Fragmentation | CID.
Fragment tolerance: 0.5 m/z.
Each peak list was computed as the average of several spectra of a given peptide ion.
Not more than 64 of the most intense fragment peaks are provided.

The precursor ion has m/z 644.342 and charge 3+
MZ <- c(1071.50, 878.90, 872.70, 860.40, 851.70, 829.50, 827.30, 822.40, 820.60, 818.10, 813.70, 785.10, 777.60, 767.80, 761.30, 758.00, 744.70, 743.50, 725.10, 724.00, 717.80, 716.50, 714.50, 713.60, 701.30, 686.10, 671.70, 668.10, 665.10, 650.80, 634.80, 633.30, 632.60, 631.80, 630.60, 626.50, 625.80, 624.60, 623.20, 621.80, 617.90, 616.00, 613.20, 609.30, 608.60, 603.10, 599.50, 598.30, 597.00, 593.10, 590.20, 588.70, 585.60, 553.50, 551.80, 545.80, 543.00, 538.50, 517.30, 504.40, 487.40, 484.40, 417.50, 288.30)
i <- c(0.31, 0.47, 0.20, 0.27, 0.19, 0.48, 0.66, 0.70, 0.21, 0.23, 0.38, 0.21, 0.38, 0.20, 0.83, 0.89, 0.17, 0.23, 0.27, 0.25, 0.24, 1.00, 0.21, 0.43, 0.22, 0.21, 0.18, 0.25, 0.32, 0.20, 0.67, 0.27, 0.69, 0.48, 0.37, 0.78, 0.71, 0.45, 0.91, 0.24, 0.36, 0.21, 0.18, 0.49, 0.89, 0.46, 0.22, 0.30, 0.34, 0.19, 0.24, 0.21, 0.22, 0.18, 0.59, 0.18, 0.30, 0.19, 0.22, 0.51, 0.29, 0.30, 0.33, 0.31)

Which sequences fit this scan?
YDPLNIIELVQESELR (99%)

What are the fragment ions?
m/z 716.50: b6
m/z 608.60: y10(2+)
m/z 758.00: b13(2+)
m/z 761.30: y6
m/z 822.40: b14(2+)
m/z 827.30: y14(2+)
m/z 551.80: y9(2+)
m/z 504.40: y4
m/z 829.50: b7
m/z 878.90: b15(2+)
m/z 813.70: b14-H2O(2+)
m/z 417.50: y3
m/z 665.10: y11(2+)
m/z 1071.50: b9
m/z 288.30: y2
m/z 487.40: y8(2+)
m/z 633.30: y5
m/z 860.40: y7
m/z 743.50: y6-H2O

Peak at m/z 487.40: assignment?
m/z 487.40 is due to y8(2+), that is, the last 8 residues (LVQESELR), charge 2+.